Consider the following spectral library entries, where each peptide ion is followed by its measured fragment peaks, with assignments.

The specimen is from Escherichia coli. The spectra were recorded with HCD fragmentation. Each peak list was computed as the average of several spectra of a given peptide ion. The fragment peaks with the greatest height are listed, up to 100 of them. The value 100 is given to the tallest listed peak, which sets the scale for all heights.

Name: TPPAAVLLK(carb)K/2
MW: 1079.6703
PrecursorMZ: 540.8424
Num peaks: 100
84.046 5
84.082 14 Imm-K-NH3
86.098 61 Imm-L/I
87.056 4
88.040 3
98.062 3
101.072 13
104.054 4
110.072 6
120.082 18
126.056 4
127.088 10
129.067 5
129.103 27 y1-H2O+
130.087 7 y1-NH3+
136.077 40
141.103 12
147.114 13 y1+
153.104 7
155.083 7
155.119 11
169.098 9
171.114 90 a2+
173.130 5
175.120 14
181.098 7 b2-H2O+
183.114 14
183.151 4
185.166 6
186.125 3
195.114 6
199.109 37 b2+
200.141 100
201.124 3
213.161 3
215.140 13
226.120 3
228.136 15
233.167 7
240.136 11 internal-PAA
241.157 3
261.160 6
275.210 4
278.152 4 b3-H2O+
284.173 6
288.165 4
296.162 4 b3+
298.178 3
308.199 3
318.216 6 y2+
325.190 3
336.692 14
339.205 9 internal-PAAV
345.205 37
359.203 12
369.217 7
388.291 3
408.226 3
409.230 22
417.743 69
420.291 13
424.294 3
426.237 4
431.299 6 y3+
433.283 7 y8-NH3++
441.795 10 y8++
452.290 13 internal-PAAVL
468.818 28
481.808 10 y9-NH3++
490.321 25 y9++
500.360 3
501.375 4
527.285 5
537.305 8 b6+
544.386 6 y4+
549.341 3 internal-PPAAVL
555.315 4
565.374 10 internal-PAAVLL
577.334 3
600.449 3
602.332 3
603.320 3
620.347 4
643.455 3 y5+
671.485 5
693.470 3
697.466 3 y6-NH3+
714.492 6 y6+
718.386 3
720.401 3
735.408 3
737.419 20
742.523 5
774.424 6
785.530 5 y7+
817.457 3
834.477 65
839.578 38
865.557 13 y8-NH3+
882.581 30 y8+
Conf.: firm, 99%